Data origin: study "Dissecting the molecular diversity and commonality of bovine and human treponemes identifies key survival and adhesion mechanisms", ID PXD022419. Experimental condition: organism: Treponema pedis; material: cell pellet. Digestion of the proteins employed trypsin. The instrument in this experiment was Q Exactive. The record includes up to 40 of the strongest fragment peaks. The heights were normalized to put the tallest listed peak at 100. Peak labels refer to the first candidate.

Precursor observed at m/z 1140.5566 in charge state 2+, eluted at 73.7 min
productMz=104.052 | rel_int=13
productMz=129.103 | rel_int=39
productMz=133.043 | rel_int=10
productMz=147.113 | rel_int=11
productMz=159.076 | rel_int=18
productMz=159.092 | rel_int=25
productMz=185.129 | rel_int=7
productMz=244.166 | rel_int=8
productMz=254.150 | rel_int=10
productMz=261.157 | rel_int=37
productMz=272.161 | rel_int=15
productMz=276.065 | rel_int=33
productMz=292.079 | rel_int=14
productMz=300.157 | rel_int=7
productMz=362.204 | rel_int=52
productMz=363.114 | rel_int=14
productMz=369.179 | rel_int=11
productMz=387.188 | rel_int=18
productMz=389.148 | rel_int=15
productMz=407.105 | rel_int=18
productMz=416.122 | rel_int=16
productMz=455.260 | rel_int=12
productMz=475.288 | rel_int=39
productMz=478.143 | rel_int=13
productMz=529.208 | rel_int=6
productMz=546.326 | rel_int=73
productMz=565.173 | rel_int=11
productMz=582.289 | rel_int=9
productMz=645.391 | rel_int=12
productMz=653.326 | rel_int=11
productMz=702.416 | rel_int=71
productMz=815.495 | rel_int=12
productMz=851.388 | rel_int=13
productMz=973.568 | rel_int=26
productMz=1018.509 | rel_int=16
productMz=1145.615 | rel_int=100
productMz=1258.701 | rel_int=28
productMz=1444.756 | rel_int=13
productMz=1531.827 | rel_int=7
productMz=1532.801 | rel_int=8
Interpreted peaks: Imm-M (104.052), y(1)-H2O (129.103), Imm-C(cam) (133.043), y(1) (147.113), b(2) (159.076), Imm-W (159.092), internal-AI (185.129), a(3) (244.166), b(3)-H2O (254.150), y(2) (261.157), b(3) (272.161), internal-DC[+57.0215] (276.065), internal-C[+57.0215]M (292.079), internal-AID (300.157), y(3) (362.204), internal-C[+57.0215]MA (363.114), b(4)-H2O (369.179), b(4) (387.188), internal-IDC[+57.0215] (389.148), internal-DC[+57.0215]M (407.105), y(4) (475.288), internal-DC[+57.0215]MA (478.143), b(5)-H2O (529.208), y(5) (546.326), y(6) (645.391), y(7) (702.416), y(8) (815.495), y(10) (973.568), y(12) (1145.615), y(13) (1258.701)
Suggested sequence: SAIDC[+57.0215]MASWIGDGTIGVALTNK
Conf.: secure
PTMs: carbamidomethylation on C5
Molecular formula: C97H158N26O33S2
Monoisotopic mass: 2279.0926 Da
Share of listed intensity explained: 87%
Cleavages seen: 14 of 21
Protein match: Nucleoside transporter/FeoB GTPase Gate domain-containing protein (TPE_2781, S6A2C5)